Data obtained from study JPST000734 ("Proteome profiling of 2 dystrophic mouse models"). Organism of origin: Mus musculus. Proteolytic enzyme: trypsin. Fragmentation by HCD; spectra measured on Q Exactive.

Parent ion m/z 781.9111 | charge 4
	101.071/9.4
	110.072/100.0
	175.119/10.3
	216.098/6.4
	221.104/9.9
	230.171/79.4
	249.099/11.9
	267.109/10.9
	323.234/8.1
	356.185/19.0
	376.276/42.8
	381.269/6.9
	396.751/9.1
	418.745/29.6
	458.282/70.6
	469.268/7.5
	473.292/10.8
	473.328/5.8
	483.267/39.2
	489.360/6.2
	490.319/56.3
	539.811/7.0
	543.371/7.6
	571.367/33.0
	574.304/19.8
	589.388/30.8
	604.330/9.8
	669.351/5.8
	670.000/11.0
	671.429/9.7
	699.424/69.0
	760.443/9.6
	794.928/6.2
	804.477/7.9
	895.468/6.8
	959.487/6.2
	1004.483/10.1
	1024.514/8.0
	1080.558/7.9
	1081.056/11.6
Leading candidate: [TMT6plex]-K[Succinyl]IQHELEEAEERADIAESQVNK[TMT6plex] (toss-up); alternatively [TMT6plex]-K[Succinyl]LQHELEEAEERADIAESQVNK[TMT6plex] (toss-up)
Mass alone cannot separate the I and L versions.
Neutral mass: 3123.615 Da
Peak labels under the best match: 110.072 -> imm. H, 230.171 -> cleaved tag, 458.282 -> b1, 699.424 -> b3, 490.319 -> y2, 376.276 -> y1, 483.267 -> b5++, 571.367 -> b2, 589.388 -> y3, 418.745 -> b4++, 249.099 -> int. HE-H2O, 1081.056 -> y17++ isotope, 670.000 -> b14+++, 267.109 -> int. HE, 473.292 -> y2-NH3, 604.330 -> b7++, 671.429 -> a3, 101.071 -> imm. Q, 804.477 -> y5, 1080.558 -> y17++, 543.371 -> a2, 539.811 -> b6++, 216.098 -> int. SQ, 794.928 -> y12++, 959.487 -> y15++